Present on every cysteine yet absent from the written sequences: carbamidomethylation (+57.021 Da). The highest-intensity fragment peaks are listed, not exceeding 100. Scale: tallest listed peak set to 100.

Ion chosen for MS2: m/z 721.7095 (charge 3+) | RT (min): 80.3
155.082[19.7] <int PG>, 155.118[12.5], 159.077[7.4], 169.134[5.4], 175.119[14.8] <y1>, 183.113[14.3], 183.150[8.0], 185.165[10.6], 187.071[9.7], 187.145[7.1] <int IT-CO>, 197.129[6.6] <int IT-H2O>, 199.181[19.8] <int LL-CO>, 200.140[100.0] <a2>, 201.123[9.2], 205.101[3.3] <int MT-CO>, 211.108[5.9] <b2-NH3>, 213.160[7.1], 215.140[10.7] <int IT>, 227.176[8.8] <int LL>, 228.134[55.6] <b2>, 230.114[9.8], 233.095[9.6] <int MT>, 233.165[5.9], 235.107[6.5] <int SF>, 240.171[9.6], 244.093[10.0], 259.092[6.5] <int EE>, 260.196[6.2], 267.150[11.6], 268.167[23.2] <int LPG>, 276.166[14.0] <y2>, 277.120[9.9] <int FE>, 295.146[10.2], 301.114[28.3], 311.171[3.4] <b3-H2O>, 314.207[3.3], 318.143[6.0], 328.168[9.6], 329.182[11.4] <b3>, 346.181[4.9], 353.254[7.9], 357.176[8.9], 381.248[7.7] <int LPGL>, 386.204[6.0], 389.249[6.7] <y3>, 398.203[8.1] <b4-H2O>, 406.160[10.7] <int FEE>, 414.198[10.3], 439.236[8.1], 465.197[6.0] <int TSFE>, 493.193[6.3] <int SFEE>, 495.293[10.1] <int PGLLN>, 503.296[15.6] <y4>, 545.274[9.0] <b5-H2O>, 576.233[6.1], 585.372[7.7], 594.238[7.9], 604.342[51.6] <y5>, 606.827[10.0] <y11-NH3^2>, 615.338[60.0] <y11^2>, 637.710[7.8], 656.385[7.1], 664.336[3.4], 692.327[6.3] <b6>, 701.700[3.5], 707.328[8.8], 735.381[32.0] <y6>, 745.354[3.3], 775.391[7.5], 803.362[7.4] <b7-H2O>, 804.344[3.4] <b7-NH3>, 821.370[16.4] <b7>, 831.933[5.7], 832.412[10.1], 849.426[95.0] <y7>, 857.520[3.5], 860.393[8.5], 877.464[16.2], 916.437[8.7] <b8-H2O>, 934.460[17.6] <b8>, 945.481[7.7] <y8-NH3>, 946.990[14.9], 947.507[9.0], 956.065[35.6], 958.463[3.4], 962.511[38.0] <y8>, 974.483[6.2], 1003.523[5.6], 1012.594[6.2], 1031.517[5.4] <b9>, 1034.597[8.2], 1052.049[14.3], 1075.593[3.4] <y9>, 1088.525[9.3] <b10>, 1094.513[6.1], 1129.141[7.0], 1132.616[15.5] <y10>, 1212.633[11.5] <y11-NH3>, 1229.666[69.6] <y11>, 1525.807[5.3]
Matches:
1. NITSFEELPGLLNMTNITR [firm]
Modifications: none | Elemental formula: C94H155N25O31S | Monoisotopic mass: 2162.1042 Da | Matched intensity: 65% | Cleavages seen: 15 of 18 | Protein match: Disease resistance R13L4/SHOC-2-like LRR domain-containing protein (PSYICH_LOCUS2098, A0A9P0CJR2) | Location: 25-43 | Species: Psylliodes chrysocephalus | Measured neutral mass: 2162.107 Da | Order taken from the database: N1-I2, S4-E6

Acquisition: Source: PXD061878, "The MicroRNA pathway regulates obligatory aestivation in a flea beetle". Source organism: Psylliodes chrysocephalus. Conditions of this sample: material: whole body, adult females (pool of 4). Protease for the digest: trypsin. The spectra come from Q Exactive, and fragmentation was by HCD.